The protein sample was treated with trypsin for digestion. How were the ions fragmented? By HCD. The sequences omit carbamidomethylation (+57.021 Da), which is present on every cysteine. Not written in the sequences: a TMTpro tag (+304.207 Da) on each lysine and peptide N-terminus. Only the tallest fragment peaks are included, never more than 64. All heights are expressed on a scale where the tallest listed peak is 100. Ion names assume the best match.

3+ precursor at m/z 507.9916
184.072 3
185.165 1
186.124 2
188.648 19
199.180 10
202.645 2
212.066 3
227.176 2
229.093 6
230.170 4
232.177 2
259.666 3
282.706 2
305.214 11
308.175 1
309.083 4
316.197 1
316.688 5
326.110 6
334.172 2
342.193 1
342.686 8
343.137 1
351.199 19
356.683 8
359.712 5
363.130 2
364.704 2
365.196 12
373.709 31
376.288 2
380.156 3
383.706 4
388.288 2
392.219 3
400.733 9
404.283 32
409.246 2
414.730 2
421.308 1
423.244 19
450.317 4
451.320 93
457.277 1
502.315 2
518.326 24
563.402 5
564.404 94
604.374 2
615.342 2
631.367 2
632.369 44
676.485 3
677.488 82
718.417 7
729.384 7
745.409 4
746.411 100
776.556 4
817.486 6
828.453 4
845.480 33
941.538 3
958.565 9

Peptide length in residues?
Peptide length = 8 residues.

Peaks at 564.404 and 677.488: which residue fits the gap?
The separation is 113.084, consistent with leucine or isoleucine (L/I) at residue mass 113.084.

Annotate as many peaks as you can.
451.320 y(1)
564.404 y(2)
282.706 y(2)++
677.488 y(3)
776.556 y(4)
404.283 b(1)
518.326 b(2)
632.369 b(3)
746.411 b(4)
845.480 b(5)
958.565 b(6)
615.342 b(3)-NH3
729.384 b(4)-NH3
828.453 b(5)-NH3
941.538 b(6)-NH3
376.288 a(1)
604.374 a(3)
718.417 a(4)
817.486 a(5)
502.315 parent-NH3+++
199.180 internal LI-CO
227.176 internal LI
229.093 internal NN
343.137 internal NNN
305.214 whole tag

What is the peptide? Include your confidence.
VNNNVLIK, almost certain

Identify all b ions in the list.
b1, b2, b3, b4, b5 and b6.